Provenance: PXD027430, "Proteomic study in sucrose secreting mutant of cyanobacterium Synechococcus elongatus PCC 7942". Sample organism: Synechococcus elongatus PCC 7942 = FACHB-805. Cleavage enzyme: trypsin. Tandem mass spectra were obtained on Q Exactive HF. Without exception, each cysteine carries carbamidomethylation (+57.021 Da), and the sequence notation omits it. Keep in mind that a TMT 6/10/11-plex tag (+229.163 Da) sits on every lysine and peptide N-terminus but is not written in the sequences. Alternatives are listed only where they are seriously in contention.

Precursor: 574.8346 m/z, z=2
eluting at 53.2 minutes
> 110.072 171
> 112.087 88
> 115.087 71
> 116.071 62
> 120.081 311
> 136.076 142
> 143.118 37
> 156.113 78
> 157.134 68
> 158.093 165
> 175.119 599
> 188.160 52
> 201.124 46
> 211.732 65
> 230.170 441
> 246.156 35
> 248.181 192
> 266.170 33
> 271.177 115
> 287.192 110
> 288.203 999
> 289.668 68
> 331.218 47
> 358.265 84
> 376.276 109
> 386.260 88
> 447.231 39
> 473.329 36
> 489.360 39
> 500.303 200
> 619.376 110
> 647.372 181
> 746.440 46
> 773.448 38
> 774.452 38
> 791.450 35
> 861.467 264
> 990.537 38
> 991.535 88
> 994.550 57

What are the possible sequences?
GVNFVDLR
Reliability: 99%

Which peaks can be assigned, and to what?
112.087 -> imm R-NH3, 120.081 -> imm F, 158.093 -> y1-NH3, 175.119 -> y1, 230.170 -> whole tag, 271.177 -> y2-NH3, 287.192 -> b1, 288.203 -> y2, 358.265 -> a2, 386.260 -> b2, 500.303 -> b3, 619.376 -> a4, 647.372 -> b4, 746.440 -> b5, 861.467 -> b6

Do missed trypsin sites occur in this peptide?
It has none.